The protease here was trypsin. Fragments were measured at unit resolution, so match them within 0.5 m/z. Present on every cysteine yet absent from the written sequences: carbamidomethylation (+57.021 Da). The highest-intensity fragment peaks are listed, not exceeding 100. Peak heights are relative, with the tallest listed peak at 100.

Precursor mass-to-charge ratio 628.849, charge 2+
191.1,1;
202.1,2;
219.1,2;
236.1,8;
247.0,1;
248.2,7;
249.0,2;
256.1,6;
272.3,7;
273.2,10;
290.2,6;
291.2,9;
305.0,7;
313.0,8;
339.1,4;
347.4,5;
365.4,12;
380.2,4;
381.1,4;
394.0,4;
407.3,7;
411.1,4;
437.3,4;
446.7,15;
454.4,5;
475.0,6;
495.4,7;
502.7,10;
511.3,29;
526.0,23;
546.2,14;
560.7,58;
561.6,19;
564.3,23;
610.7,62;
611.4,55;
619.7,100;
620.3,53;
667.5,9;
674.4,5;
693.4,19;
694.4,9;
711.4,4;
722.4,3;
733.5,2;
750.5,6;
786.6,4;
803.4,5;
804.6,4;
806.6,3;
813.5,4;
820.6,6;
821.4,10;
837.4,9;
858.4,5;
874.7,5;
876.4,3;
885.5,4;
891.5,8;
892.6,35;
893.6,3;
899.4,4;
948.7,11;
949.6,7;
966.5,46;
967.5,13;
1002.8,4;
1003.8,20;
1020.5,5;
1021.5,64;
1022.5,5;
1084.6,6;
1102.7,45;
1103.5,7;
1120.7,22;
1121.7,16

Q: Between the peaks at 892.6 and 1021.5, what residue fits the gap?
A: That is a gap of 128.9, so it matches glutamate (E) (residue mass 129.0).

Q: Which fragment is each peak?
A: 291.2 y2, 821.4 y7, 892.6 y8, 446.7 y8(2+), 1021.5 y9, 511.3 y9(2+), 1120.7 y10, 560.7 y10(2+), 236.1 b2, 365.4 b3, 750.5 b7, 837.4 b8, 966.5 b9, 1102.7 b10, 273.2 y2-H2O, 219.1 b2-NH3, 733.5 b7-NH3, 1084.6 b10-H2O, 722.4 a7, 546.2 b5-H2O or y5-H2O, 564.3 y5 or b5, 693.4 y6 or b6, 619.7 prec-H2O(2+), 893.6 y8+i, 967.5 b9+i, 1022.5 y9+i, 1121.7 y10+i

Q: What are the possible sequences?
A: K[Label:13C(6)15N(2)]VEAQEGSEK[Label:13C(6)15N(2)]K[Label:13C(6)15N(2)] 0.99

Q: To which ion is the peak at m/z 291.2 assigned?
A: m/z: 291.2 | Ion: y2 | Description: the last 2 residues (KK), charge 1+

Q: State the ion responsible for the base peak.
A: The ion observed at m/z 619.7 is prec-H2O(2+). It represents the whole peptide after loss of water.

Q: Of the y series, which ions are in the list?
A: y2, y7, y8, y9 and y10.